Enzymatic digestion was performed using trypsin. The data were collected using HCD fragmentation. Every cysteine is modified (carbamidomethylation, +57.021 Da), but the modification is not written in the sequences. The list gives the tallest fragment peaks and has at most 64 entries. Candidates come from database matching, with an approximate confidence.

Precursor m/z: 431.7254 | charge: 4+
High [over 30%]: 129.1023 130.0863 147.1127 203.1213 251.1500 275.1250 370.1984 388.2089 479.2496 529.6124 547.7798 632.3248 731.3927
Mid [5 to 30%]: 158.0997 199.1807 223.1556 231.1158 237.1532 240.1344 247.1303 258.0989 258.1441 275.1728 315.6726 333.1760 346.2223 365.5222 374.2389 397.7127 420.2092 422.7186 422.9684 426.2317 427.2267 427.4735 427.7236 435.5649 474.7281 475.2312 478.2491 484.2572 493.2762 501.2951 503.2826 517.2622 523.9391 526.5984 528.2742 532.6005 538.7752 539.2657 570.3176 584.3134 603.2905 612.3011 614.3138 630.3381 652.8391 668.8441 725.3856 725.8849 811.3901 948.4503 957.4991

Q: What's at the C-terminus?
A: Lysine (K)

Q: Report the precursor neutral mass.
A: With 1.00728 as the proton mass, (m/z − 1.00728) × 4 = 1722.872 Da.

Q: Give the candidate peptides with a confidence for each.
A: HHLIEHMRLHSGEK - 99%

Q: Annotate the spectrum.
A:
y1-H2O: 129.1023
y1-NH3: 130.0863
y1: 147.1127
a2: 247.1303
b4 2+: 251.1500
y2-H2O: 258.1441
b2: 275.1250
b5 2+: 315.6726
y3: 333.1760
y9 3+: 365.5222
b3-H2O: 370.1984
b3: 388.2089
y4: 420.2092
precursor-H2O 4+: 427.2267
precursor-NH3 4+: 427.4735
precursor-NH3 4+ isotope: 427.7236
b10 3+: 435.5649
y8 2+: 479.2496
internal-HLIE: 493.2762
b4: 501.2951
b13 3+: 526.5984
y13 3+: 529.6124
y9-H2O 2+: 538.7752
y9 2+: 547.7798
b9 2+: 584.3134
y10-H2O 2+: 603.2905
y10 2+: 612.3011
b5: 630.3381
b10 2+: 652.8391
y11 2+: 668.8441
y12 2+: 725.3856
y12 2+ isotope: 725.8849
y8: 957.4991

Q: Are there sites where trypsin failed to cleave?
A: 1 altogether: after R8.

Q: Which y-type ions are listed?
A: y1, y3, y4, y8, y9, y10, y11, y12 and y13.

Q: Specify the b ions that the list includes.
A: b2, b3, b4, b5, b9, b10 and b13.

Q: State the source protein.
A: Zinc finger E-box-binding homeobox 1 (ZEB1, P37275), residues 945 to 958.